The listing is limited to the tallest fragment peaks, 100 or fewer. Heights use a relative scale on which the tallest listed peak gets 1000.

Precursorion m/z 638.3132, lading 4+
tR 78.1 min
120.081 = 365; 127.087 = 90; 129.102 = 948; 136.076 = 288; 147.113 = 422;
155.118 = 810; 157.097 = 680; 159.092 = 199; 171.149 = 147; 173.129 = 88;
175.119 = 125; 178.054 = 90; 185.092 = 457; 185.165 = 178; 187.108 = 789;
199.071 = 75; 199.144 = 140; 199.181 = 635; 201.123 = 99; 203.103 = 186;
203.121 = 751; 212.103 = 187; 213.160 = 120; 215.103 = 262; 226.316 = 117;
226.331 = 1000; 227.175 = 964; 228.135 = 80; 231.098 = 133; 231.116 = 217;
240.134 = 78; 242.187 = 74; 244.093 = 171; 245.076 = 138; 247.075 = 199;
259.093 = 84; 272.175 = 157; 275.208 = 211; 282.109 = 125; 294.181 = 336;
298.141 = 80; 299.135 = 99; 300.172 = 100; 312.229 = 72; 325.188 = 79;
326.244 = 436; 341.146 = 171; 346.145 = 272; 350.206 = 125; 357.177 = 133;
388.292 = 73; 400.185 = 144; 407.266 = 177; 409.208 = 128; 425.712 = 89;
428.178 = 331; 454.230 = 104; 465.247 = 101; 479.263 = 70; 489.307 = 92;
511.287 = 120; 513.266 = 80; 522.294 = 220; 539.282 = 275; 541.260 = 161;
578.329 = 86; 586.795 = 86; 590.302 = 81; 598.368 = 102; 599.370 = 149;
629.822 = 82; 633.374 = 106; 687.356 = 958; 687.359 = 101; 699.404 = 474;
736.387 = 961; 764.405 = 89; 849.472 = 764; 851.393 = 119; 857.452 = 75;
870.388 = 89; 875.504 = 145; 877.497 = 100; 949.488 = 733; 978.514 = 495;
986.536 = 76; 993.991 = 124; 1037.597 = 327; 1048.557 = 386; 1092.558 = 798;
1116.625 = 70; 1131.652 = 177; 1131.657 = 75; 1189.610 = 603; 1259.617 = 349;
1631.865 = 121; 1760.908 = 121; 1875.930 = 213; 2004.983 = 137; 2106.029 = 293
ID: VMDVTEDEEEEIKQEINMLKK (prob. 90%)
PTMs: none
Chemical formula: C107H180N26O41S2
Calculated monoisotopic mass: 2549.2241 Da
Explained intensity: 17%
Backbone bonds with an ion: 13 of 20
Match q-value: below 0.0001
From protein: Misshapen-like kinase 1 (Mink1, F1LP90)
Location: 55-75
Species: Rattus norvegicus
Neutral mass: 2549.224 Da
Residues whose order the peaks leave open: V1-M2, E9-I12, K13-Q14, E15-I16, N17-M18
Fragment assignments: 129.102 y1-H2O, 147.113 y1, 203.121 a2, 231.116 b2, 275.208 y2, 346.145 b3, 388.292 y3, 633.374 y5, 875.504 y7, 986.536 y8-NH3, 993.991 y16-H2O 2+, 1131.657 y9, 1631.865 y13, 1760.908 y14, 1875.930 y15, 2004.983 y16, 2106.029 y17
Another precursor seems to contribute: SPNELVDDLFK (2+), giving 185.092 b2, 294.181 y2, 299.135 b3, 407.266 y3, 428.178 b4, 522.294 y4, 541.260 b5, 736.387 y6, 849.472 y7, 870.388 b8, 978.514 y8, 1092.558 y9, 1189.610 y10

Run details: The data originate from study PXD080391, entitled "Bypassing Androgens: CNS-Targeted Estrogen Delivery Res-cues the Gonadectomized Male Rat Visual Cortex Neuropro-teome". Species sampled: Rattus norvegicus. Conditions of this sample: strain: Brown Norway; material: visual cortex. The proteins underwent trypsin digestion. What were the spectra measured on? Orbitrap Exploris 480.